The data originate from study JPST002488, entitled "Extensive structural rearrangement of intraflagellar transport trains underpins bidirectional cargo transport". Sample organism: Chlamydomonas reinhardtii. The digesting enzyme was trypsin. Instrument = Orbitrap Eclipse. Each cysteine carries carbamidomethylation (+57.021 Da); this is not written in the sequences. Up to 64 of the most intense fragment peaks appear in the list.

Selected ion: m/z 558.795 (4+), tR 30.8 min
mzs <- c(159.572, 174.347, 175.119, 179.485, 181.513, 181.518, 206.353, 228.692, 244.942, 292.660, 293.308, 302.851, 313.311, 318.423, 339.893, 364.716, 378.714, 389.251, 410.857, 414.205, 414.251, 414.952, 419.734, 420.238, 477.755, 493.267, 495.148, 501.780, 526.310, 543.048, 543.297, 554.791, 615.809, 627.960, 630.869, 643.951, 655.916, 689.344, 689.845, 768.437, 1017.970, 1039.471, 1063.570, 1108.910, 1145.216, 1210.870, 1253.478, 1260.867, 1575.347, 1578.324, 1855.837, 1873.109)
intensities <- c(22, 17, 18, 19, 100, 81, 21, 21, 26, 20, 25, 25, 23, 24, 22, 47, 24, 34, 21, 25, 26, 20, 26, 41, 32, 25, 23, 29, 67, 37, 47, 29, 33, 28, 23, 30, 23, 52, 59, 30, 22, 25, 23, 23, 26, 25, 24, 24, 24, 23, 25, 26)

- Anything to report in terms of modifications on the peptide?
  Yes, it has oxidation on M4.

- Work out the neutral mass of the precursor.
  The neutral mass is 2231.151 Da, from (m/z − 1.00728) × 4.

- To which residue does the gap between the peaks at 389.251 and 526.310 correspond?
  A difference of 137.059 is observed; it matches histidine (H), residue mass 137.059.

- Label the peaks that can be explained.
  175.12 y1 +R
389.25 y3 +LT
526.31 y4 +H
768.44 y6 +LE
420.24 y7++ +A
477.76 y8++ +D
615.81 y10++ +FE
689.34 y11++ +F
378.71 b6++
501.78 b8++ +VF
419.73 b7-NH3++
493.27 b8-NH3++
689.85 y11++ 13C

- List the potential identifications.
  RKPM(+15.99)NLVFFEDALEHLTR
P(correct): 0.99

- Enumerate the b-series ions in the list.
  b6 and b8.

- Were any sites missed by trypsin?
  1, located after R1.

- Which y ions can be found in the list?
  y1, y3, y4, y6, y7, y8, y10 and y11.